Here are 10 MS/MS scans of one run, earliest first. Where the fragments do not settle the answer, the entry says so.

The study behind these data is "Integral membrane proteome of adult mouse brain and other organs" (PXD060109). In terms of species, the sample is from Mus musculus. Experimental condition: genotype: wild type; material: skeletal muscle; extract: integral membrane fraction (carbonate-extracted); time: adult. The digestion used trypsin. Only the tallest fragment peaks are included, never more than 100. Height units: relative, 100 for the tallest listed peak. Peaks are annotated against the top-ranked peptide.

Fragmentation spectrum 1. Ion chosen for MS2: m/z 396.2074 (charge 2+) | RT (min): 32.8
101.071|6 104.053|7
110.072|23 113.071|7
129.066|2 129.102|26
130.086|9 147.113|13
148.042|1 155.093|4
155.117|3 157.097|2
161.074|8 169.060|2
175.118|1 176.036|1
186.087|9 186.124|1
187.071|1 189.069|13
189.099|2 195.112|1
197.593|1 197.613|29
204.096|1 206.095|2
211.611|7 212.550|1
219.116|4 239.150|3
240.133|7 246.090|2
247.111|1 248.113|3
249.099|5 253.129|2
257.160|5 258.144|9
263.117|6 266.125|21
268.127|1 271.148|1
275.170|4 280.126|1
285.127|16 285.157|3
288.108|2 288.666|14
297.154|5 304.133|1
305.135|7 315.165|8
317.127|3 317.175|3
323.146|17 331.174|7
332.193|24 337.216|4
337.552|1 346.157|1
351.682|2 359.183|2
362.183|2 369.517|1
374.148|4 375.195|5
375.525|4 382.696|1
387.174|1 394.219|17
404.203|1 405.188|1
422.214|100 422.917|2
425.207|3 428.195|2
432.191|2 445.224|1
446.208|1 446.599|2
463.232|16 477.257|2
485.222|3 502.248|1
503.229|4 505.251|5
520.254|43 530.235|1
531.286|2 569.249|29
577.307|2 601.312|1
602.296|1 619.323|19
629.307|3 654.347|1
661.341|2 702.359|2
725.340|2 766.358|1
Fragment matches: none made
ID: unidentified

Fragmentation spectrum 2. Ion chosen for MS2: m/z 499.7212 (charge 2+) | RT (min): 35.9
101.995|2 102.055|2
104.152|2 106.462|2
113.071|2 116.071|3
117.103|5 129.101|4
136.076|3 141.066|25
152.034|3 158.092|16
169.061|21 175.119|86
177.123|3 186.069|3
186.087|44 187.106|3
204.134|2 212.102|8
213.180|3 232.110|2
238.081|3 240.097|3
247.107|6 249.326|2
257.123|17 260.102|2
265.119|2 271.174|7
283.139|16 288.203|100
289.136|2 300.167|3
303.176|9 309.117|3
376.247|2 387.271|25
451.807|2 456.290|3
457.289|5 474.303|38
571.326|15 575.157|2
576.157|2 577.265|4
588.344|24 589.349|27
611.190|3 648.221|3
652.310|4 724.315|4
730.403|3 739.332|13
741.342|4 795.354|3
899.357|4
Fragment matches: 158.092: y1-NH3 | 175.119: y1 | 232.110: a2 | 260.102: b2 | 283.139: y4++ | 303.176: y2 | 652.310: y5 | 739.332: y6 | 899.357: y7
ID: VC(cam)SSFDQR
Posterior probability: 70%
Runners-up: -

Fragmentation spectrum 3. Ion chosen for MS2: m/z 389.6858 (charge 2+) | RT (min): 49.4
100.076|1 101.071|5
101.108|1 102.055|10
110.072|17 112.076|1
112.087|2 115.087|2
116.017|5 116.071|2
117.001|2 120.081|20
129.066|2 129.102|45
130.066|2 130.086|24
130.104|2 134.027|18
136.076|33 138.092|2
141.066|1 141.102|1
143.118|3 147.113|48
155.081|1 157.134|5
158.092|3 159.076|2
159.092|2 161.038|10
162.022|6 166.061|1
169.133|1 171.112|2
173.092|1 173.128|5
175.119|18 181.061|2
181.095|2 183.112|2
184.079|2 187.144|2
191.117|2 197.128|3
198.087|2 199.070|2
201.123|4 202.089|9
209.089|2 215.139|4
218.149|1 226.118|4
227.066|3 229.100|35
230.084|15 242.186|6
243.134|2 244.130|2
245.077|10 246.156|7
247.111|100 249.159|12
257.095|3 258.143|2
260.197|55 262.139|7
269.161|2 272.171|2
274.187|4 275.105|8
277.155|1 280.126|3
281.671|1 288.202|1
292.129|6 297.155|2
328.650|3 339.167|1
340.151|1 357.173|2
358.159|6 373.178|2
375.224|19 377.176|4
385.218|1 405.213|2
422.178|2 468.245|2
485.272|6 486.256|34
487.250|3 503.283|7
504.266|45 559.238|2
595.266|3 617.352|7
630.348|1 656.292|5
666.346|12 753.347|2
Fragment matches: none made
ID: unknown

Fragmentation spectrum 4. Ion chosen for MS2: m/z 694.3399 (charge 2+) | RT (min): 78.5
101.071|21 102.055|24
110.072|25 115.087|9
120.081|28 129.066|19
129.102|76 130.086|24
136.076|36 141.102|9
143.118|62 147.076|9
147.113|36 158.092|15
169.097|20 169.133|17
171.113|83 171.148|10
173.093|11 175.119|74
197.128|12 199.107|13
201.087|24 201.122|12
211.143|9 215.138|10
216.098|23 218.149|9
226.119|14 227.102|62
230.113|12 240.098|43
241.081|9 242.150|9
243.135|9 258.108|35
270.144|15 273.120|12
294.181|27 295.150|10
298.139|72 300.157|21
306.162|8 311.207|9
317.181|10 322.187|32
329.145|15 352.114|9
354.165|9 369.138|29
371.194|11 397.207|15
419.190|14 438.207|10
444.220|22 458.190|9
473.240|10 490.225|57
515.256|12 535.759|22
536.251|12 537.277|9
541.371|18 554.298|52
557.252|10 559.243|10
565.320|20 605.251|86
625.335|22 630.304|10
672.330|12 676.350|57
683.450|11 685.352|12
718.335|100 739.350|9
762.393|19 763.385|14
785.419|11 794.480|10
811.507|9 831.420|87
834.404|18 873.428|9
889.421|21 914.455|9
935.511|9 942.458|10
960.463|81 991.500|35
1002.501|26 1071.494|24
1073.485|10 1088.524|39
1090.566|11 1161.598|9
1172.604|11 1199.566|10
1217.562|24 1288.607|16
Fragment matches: none made
ID: no peptide assigned

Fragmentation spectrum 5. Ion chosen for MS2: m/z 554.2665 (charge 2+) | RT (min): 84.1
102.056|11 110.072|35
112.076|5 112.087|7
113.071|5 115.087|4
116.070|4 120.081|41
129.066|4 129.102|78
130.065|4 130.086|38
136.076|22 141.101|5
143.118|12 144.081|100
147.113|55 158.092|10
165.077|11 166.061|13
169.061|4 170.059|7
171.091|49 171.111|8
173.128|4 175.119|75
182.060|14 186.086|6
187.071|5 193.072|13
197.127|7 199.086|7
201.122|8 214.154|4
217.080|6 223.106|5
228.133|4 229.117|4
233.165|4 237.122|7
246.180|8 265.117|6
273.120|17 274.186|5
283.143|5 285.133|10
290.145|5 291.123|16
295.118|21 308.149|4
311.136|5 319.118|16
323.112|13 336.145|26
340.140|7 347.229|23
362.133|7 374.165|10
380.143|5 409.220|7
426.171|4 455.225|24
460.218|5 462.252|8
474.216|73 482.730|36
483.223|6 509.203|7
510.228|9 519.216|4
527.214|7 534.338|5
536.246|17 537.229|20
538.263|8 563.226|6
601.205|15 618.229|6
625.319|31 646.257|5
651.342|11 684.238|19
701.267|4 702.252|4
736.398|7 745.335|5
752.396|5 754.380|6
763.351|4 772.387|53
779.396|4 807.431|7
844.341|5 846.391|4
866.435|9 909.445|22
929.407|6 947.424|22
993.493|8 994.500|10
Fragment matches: none made
ID: no peptide assigned

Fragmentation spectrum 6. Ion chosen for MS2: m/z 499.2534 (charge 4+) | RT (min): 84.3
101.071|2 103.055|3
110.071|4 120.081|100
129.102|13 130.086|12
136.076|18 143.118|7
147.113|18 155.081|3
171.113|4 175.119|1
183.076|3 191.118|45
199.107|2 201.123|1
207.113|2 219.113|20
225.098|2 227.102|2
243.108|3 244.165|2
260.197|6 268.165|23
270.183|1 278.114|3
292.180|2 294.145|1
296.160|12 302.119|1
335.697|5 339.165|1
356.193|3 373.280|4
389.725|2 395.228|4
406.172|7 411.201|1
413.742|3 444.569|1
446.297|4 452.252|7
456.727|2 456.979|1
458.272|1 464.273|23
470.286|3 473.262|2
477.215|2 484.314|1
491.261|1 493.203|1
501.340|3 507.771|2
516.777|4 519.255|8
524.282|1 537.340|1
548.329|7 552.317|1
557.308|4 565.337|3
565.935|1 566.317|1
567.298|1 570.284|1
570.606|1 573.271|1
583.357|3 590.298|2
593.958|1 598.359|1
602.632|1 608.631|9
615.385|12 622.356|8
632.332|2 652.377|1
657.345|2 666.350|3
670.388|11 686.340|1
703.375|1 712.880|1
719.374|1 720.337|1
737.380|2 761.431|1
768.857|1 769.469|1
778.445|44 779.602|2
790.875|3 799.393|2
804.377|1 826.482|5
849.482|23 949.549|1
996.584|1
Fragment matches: none made
ID: no reliable match
A peptide near this m/z would explain some peaks: FAYNQLIK (2+, m/z 498.78): 147.113: y1 | 219.113: b2 | 260.197: y2 | 373.280: y3 | 501.340: y4 | 615.385: y5 | 778.445: y6 | 849.482: y7

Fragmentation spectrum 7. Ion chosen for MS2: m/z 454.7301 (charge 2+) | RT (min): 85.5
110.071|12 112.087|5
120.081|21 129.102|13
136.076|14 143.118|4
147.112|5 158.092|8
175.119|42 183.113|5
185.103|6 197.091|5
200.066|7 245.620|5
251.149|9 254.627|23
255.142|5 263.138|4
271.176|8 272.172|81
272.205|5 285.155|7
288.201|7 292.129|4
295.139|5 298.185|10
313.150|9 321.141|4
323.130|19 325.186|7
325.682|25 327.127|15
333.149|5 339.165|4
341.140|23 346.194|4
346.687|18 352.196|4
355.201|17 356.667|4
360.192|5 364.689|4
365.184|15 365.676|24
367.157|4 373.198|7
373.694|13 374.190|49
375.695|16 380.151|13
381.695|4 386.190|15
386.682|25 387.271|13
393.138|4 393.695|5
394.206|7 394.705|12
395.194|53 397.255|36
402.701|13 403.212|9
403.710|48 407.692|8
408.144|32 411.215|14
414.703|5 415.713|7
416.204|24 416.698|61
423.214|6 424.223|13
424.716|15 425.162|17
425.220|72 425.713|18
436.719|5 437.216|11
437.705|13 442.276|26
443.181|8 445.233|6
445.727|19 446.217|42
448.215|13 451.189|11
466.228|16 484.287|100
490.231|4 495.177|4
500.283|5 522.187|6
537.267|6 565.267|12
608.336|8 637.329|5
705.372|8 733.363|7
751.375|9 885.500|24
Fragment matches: none made
ID: none found

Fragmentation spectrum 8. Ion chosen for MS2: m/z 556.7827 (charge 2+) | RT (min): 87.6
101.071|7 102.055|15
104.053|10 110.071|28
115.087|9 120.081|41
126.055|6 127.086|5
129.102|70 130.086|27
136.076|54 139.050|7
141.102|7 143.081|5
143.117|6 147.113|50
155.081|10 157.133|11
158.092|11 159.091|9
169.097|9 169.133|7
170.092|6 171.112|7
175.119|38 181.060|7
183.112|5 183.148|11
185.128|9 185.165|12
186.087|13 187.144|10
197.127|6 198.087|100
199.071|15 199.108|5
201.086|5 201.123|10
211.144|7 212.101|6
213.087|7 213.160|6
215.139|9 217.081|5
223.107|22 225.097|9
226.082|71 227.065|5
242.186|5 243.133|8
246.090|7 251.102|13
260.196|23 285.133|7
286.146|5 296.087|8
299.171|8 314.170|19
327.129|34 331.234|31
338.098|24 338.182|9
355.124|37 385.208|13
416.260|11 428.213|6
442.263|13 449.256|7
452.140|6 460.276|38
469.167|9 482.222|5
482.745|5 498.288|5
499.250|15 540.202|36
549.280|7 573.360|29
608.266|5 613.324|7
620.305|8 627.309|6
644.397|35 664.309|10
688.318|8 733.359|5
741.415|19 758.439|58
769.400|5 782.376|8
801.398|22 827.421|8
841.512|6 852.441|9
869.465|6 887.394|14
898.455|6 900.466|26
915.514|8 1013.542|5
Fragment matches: 102.055: E immonium | 110.071: H immonium | 129.102: y1-H2O | 130.086: y1-NH3 | 147.113: y1 | 201.086: b2 | 442.263: y4-H2O | 460.276: y4 | 540.202: b5 | 573.360: y5
ID: AEHDSILAEK
Posterior probability: 30%
Runners-up: -

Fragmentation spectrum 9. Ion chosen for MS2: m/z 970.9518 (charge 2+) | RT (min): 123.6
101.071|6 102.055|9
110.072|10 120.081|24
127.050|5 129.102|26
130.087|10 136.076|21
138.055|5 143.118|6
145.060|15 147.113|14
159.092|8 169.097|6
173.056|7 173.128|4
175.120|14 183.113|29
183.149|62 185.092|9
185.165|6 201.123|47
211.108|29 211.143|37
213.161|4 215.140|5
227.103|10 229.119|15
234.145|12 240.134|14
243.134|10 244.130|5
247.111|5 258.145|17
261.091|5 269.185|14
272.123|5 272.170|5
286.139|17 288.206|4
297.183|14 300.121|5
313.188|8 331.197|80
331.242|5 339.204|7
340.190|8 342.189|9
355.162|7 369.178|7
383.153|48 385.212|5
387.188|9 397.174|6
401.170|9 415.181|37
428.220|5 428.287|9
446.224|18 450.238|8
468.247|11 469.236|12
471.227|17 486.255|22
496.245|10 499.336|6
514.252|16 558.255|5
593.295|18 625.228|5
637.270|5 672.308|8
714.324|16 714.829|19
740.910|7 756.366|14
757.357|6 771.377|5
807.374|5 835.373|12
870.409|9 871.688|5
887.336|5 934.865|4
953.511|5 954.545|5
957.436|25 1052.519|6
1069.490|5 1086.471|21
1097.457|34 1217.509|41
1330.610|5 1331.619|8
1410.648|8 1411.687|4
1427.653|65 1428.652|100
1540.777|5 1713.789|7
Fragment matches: none made
ID: unassigned

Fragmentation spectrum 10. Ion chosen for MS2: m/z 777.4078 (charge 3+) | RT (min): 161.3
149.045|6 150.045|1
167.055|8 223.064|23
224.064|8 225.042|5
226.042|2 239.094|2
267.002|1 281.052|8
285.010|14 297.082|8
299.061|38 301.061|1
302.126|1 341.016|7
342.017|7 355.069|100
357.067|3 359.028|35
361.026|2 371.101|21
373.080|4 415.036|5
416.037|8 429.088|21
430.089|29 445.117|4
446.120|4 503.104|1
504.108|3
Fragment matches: none made
ID: no peptide assigned